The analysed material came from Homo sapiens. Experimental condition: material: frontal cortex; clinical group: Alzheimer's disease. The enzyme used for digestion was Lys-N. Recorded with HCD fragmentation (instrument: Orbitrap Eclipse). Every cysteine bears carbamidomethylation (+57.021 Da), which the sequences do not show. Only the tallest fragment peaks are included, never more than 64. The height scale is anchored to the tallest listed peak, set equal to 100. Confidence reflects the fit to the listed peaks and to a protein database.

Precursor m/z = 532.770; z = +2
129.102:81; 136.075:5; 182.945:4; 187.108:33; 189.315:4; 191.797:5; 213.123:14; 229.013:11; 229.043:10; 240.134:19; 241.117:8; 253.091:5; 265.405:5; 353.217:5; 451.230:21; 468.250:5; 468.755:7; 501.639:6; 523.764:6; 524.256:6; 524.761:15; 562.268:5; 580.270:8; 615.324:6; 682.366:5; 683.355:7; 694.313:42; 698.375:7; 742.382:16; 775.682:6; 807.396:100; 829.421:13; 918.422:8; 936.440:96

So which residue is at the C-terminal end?
Residue: glutamate (E).

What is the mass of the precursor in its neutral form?
That works out to 1063.525 Da: (m/z − 1.00728) × 2.

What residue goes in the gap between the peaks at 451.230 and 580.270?
The separation is 129.040, consistent with glutamate (E) at residue mass 129.043.

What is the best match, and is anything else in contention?
KELNEFRE (confidence 99%)

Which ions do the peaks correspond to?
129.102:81 ?; 136.075:5 ?; 182.945:4 ?; 187.108:33 ?; 189.315:4 ?; 191.797:5 ?; 213.123:14 ?; 229.013:11 ?; 229.043:10 ?; 240.134:19 b2-H2O; 241.117:8 b2-NH3; 253.091:5 ?; 265.405:5 ?; 353.217:5 b3-H2O; 451.230:21 y3; 468.250:5 ?; 468.755:7 ?; 501.639:6 ?; 523.764:6 precursor-H2O²⁺; 524.256:6 precursor-NH3²⁺; 524.761:15 ?; 562.268:5 ?; 580.270:8 y4; 615.324:6 ?; 682.366:5 ?; 683.355:7 ?; 694.313:42 y5; 698.375:7 ?; 742.382:16 ?; 775.682:6 ?; 807.396:100 y6; 829.421:13 ?; 918.422:8 y7-H2O; 936.440:96 y7

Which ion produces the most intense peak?
Peak m/z 807.396 -> y6: the last 6 residues (LNEFRE), charge 1+.

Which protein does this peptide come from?
Prefoldin subunit 2 (PFDN2, Q9UHV9), residues 113 to 120.